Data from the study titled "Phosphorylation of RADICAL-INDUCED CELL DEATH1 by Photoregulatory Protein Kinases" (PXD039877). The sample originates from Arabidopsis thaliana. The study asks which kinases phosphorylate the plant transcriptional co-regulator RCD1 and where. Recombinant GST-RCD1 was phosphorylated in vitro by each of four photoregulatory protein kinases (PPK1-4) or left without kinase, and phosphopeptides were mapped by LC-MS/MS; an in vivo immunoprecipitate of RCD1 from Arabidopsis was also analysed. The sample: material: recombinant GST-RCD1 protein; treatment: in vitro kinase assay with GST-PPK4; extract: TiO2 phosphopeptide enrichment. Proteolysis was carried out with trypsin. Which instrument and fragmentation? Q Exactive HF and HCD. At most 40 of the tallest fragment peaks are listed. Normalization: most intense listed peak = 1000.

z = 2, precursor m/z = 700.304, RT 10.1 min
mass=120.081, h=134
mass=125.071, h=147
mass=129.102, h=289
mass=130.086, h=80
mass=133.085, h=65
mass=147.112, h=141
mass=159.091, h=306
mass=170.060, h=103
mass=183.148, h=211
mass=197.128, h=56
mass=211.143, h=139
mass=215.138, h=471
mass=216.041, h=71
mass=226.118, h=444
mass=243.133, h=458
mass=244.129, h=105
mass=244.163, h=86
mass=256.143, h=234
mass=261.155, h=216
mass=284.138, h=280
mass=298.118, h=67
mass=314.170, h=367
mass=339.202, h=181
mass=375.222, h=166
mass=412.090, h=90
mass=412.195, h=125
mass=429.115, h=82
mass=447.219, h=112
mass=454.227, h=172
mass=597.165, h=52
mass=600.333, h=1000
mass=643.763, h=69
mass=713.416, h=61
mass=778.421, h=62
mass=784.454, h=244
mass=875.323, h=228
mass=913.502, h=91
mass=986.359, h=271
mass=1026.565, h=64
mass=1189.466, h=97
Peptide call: LPWQGY[Phospho]QGENK [0.98]
Modified residues: phosphorylation on Y6
Elemental formula: C60H87N16O21P
Calculated mass: 1398.5969 Da
Explained intensity: 33%
Observed mass: 1398.593 Da
Stretches of unproven order: W3-Q4, G5-Q7, G8-E9
Ion assignments: [(129.10, "y1-H2O"), (130.09, "y1-NH3"), (147.11, "y1"), (159.09, "imm. W"), (183.15, "a2"), (211.14, "b2"), (216.04, "imm. Y(ph)"), (244.13, "y2-NH3"), (261.16, "y2"), (412.20, "internal PWQ"), (429.12, "internal QGY[Phospho]"), (447.22, "y4"), (643.76, "y10(2+)"), (875.32, "y7"), (986.36, "y8-NH3"), (1189.47, "y9")]